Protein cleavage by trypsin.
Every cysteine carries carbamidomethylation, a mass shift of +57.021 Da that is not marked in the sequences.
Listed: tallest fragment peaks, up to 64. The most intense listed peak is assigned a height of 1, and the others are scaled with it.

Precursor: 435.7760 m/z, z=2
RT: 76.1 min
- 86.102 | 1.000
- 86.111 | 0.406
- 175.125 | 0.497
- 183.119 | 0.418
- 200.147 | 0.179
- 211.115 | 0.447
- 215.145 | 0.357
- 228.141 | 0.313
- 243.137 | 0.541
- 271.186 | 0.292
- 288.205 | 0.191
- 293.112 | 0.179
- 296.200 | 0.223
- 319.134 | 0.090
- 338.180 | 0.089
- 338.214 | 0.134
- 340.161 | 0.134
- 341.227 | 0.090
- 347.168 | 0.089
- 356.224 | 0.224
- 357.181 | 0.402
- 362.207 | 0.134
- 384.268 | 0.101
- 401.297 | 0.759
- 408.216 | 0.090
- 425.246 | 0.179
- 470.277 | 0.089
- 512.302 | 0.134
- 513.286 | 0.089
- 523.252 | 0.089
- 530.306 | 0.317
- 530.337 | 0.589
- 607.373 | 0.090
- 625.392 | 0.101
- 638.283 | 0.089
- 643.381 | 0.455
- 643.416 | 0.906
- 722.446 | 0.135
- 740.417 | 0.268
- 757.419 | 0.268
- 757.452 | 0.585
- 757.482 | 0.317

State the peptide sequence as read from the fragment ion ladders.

The precursor sits at m/z 435.7760 with charge 2+, so the neutral mass is 869.537 Da.

With water plus a proton (19.018) as the starting point, the y ladder from the C-terminus reads:
y1 175.125: +156.107 = R
y2 288.205: +113.080 = L/I
y3 401.297: +113.092 = L/I
y4 530.337: +129.040 = E
y5 643.416: +113.079 = L/I
y6 757.452: +114.036 = N
Step from the final y ion to the whole peptide (MH+): 113.09 = L/I

Starting from a proton (1.007), the b series reads from the N-terminus:
b2 228.141: +227.134 = a gap that fits A + R, or L/I + N, or Q + V (order open)
b3 341.227: +113.086 = L/I
b4 470.277: +129.050 = E
Step from the last b ion to MH+ less water: 382.26 = an open gap

Record: peptide LNLELLR, matched; mass 869.533 Da, calculated. The mass differences alone cannot distinguish L from I.

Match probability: 99%
Assigned peaks: 175.125 -> y1, 200.147 -> a2, 211.115 -> b2-NH3, 215.145 -> int(LE-CO), 228.141 -> b2, 243.137 -> int(LE), 271.186 -> y2-NH3, 288.205 -> y2, 338.214 -> int(LEL-H2O), 341.227 -> b3, 356.224 -> int(LEL), 357.181 -> int(NLE), 384.268 -> y3-NH3, 401.297 -> y3, 470.277 -> b4, 512.302 -> y4-H2O, 513.286 -> y4-NH3, 530.337 -> y4, 625.392 -> y5-H2O, 643.416 -> y5, 740.417 -> y6-NH3, 757.452 -> y6